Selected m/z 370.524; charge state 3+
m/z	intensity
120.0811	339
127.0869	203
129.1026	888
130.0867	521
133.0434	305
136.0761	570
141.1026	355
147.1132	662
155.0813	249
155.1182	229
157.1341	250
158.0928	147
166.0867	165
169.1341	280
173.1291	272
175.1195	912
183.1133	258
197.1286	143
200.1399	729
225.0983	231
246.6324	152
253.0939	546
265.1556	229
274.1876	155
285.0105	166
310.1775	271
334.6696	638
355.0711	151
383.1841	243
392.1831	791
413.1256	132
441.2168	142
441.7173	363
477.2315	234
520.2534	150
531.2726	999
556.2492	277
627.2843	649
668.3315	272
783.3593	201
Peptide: NLVDHC(+57.02)PVR, probability 0.99
PTMs: carbamidomethylation on C6
Formula: C46H76N16O14S
Protein: TROVE domain-containing protein (A0A8R1WIG7)
Location: 568-576
Protein's organism: Bombyx mori
Precursor neutral mass: 1108.550 Da
Residues whose order the peaks leave open: N1-L2, C6-P7
What each peak is:
- y1, 175.1195
- y2, 274.1876
- y4, 531.2726
- y5, 668.3315
- y5^2, 334.6696
- y6, 783.3593
- y6^2, 392.1831
- y7^2, 441.7173
- y1-NH3, 158.0928
- b3-NH3, 310.1775
- a2, 200.1399
- int(DHC(+57.02)), 413.1256
- imm. C(cam), 133.0434

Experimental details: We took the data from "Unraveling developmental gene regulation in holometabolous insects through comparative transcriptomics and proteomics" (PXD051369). The material is from Bombyx mori. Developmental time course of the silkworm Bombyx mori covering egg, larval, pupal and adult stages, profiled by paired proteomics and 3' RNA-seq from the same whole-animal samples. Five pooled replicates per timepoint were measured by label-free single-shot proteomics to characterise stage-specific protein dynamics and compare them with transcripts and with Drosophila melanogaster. Experimental condition: material: whole animal; time: pupa, day 3 post-pupation; stage: pupa. The sample was digested using trypsin. These are HCD spectra acquired on Orbitrap Exploris 480.